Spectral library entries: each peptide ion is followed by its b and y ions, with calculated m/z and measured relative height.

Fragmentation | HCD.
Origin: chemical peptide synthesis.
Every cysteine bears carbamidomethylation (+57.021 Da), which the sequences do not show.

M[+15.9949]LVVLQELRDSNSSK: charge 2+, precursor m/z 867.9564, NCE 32
147.1128 11 y1
234.1448 14 y2
261.1267 69 b2
321.1768 11 y3
360.1952 100 b3
435.2198 5 y4
459.2636 19 b4
522.2518 15 y5
572.3477 2 b5
582.2862 3 y10++
637.2787 6 y6
638.8282 11 y11++
688.3624 18 y12++
700.4062 1 b6
737.8966 18 y13++
793.3799 11 y7
794.4387 5 y14++
829.4488 2 b7
906.4639 19 y8
1035.5065 26 y9
1098.6340 2 b9
1163.5651 41 y10
1213.6609 4 b10
1276.6492 63 y11
1300.6930 1 b11
1375.7175 59 y12
1414.7358 2 b12
1474.7860 21 y13
1501.7679 2 b13
1587.8701 2 y14
1588.7999 2 b14

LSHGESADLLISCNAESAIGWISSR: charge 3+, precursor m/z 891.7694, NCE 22
175.1190 4 y1
262.1510 9 y2
349.1830 44 y3
455.7169 2 b9++
462.2671 46 y4
512.2589 17 b10++
568.8010 14 b11++
588.8040 3 y11++
612.3170 11 b12++
648.3464 26 y5
705.3679 100 y6
725.8408 3 y13++
749.3538 7 b14++
769.3568 12 y14++
784.8723 30 b15++
797.3424 4 b8
818.4519 44 y7
825.8989 9 y15++
849.3936 29 b16++
882.4409 9 y16++
889.4890 24 y8
892.9096 16 b17++
910.4265 22 b9
928.4282 36 b18++
976.5211 53 y9
984.9702 29 b19++
1013.4810 16 b20++
1023.5106 35 b10
1105.5636 33 y10
1136.5946 38 b11
1163.0626 16 b22++
1176.6007 14 y11
1206.5786 8 b23++
1223.6266 9 b12
1290.6437 10 y12
1450.6743 7 y13
1537.7064 19 y14

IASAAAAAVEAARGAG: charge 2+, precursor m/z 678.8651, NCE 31
147.0764 1 y2
185.1284 35 b2
204.0979 2 y3
272.1605 21 b3
343.1976 13 b4
360.1990 10 y4
414.2347 20 b5
431.2361 14 y5
485.2718 20 b6
502.2732 28 y6
507.7700 2 y12++
556.3090 16 b7
605.8306 1 b14++
622.3231 25 y15++
627.3461 10 b8
631.3158 58 y7
641.3491 1 b15++
730.3842 69 y8
801.4213 95 y9
855.4570 3 b10
872.4584 100 y10
926.4942 2 b11
943.4955 88 y11
1014.5327 48 y12
1085.5698 12 y13
1153.6324 2 b13
1172.6018 29 y14
1243.6389 8 y15

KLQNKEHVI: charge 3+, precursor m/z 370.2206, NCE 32
132.1019 100 y1
231.1703 48 y2
242.1863 13 b2
368.2292 42 y3
370.2085 23 y6++
439.7458 53 b7++
489.2800 19 b8++
490.7798 29 y8++
497.2718 14 y4
739.4097 21 y6

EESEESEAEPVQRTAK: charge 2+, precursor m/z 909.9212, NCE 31
147.1128 4 y1
218.1499 4 y2
259.0925 12 b2
319.1976 3 y3
346.1245 18 b3
475.1671 7 b4
475.2987 9 y4
500.2827 1 y9++
603.3573 10 y5
604.2097 6 b5
608.3200 5 y11++
672.8413 7 y12++
691.2417 3 b6
702.4257 3 y6
737.3626 5 y13++
780.8787 21 y14++
799.4785 100 y7
820.2843 1 b7
845.4000 5 y15++
891.3214 5 b8
928.5211 25 y8
999.5582 32 y9
1020.3640 4 b9
1128.6007 15 y10
1215.6328 27 y11
1344.6754 8 y12
1473.7180 1 y13
1500.6449 1 b13
1560.7500 1 y14
1672.7296 1 b15

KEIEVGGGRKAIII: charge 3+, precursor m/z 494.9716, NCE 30
132.1019 39 y1
245.1860 35 y2
250.6394 1 b4++
258.1448 7 b2
300.1736 1 b5++
328.6843 3 b6++
371.2289 9 b3
442.7874 6 y9++
463.7563 2 b9++
492.3217 17 y10++
500.2715 22 b4
527.8038 4 b10++
556.8430 18 y11++
563.3224 29 b11++
599.3399 11 b5
613.3850 46 y12++
619.8644 100 b12++
656.3614 3 b6
676.4064 50 b13++
677.9062 49 y13++
827.5461 2 y8
884.5676 10 y9
983.6360 5 y10
1112.6786 3 y11
1238.7216 1 b12